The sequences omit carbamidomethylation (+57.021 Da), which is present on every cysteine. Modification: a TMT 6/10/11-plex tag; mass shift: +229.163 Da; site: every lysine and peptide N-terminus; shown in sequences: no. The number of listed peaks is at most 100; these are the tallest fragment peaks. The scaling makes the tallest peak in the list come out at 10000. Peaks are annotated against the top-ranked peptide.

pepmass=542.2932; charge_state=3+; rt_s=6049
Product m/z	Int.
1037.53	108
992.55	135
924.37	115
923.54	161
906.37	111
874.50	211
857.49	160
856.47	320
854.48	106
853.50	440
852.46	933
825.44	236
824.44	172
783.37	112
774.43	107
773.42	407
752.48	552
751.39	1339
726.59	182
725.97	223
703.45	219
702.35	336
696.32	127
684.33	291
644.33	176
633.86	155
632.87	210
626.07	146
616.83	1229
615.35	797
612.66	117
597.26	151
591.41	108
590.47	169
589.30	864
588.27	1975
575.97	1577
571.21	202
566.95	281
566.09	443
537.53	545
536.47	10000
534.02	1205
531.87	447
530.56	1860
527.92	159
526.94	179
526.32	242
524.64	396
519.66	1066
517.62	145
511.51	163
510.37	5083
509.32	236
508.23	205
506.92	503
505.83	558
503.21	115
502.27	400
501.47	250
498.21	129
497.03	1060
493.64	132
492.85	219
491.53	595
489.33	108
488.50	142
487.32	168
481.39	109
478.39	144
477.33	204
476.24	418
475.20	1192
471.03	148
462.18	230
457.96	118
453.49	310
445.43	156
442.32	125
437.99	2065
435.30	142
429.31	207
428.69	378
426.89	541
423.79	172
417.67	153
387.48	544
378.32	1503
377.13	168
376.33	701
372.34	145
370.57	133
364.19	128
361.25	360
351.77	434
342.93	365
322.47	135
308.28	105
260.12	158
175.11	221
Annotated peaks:
y1 +R 175.11
y2 +W 361.25
y3 +N 475.20
y4 +I 588.27
y5 +Y 751.39
y6 +T 852.46
y6(2+) 426.89
y7(2+) +A 462.18
y8(2+) +S 505.83
b4 502.27
b5 +L 615.35
b6 +S 702.35
b6(2+) 351.77
b7 +A 773.42
b8 +T 874.50
b8(2+) 437.99
b9(2+) +Y 519.66
b10(2+) +I 575.97
b11(2+) +N 632.87
b12(2+) +W 725.97
b6-H2O 684.33
b7-H2O(2+) 378.32
b8-H2O 856.47
b9-H2O(2+) 510.37
parent-H2O(3+) 536.47
y3+i 476.24
b4+i 503.21
y4+i 589.30
y5+i 752.48
b7+i 774.43
y6+i 853.50
b8-H2O+i 857.49
Likeliest peptide: GSAGLSATYINWR
Reliability: near certain
Modifications: only the fixed ones
Chemical formula: C70[13C]4H114N19[15N]O21
Calculated monoisotopic mass: 1623.8572 Da
Precursor mass error: +0.4 ppm
Intensity explained: 65%
Source protein: NAD(+) synthase (glutamine-hydrolyzing) (PAPYR_5940, A0ABQ8UGK2)
Organism: Paratrimastix pyriformis
Neutral mass: 1623.858 Da

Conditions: The sample is from Paratrimastix pyriformis. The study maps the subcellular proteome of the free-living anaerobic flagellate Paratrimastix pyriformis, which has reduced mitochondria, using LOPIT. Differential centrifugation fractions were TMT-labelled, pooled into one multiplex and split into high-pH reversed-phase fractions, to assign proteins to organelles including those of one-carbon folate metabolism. Digestion of the proteins employed trypsin. Note that the data were acquired on Orbitrap Fusion with CID fragmentation. The fragment scans are low resolution (about ±0.5 m/z).